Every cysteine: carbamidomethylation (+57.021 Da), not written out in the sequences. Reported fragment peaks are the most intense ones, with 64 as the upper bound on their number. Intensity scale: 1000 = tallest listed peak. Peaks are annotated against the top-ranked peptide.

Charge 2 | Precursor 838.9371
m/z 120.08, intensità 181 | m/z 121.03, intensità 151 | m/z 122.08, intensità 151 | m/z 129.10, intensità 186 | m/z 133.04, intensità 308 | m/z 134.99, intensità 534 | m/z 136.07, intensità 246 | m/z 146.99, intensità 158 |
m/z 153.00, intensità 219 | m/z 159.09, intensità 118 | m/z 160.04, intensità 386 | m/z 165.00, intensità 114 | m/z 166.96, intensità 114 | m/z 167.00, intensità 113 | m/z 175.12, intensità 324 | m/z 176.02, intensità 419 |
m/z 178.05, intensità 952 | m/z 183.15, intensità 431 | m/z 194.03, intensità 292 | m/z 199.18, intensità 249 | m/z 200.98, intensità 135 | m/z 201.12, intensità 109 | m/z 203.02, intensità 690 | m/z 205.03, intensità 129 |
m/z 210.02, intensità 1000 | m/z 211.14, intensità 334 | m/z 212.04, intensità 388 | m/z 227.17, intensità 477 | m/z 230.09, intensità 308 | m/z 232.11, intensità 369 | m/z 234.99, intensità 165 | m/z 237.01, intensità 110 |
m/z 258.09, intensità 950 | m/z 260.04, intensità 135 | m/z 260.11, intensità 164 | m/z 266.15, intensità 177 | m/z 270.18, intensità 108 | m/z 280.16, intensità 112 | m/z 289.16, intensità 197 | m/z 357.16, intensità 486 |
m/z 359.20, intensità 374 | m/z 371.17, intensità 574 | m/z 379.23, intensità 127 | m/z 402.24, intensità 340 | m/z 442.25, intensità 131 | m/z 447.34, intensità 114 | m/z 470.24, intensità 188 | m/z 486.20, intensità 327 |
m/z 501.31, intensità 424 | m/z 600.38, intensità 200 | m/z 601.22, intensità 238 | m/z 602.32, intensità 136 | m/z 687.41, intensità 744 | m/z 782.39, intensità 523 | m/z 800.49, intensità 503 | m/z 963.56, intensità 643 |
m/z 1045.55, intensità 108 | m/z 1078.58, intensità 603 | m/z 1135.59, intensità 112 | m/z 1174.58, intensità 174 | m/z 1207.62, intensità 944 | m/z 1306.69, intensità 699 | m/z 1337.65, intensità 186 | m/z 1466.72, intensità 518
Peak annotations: no assignments
Suggested sequence: not identified
Precursor neutral mass: 1675.860 Da

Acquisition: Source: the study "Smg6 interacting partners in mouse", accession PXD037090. Sample organism: Mus musculus. Sample details: material: testis lysate; treatment: control immunoprecipitation with rabbit IgG. Enzymatic digestion was performed using trypsin. Setup: LTQ Orbitrap Elite, HCD.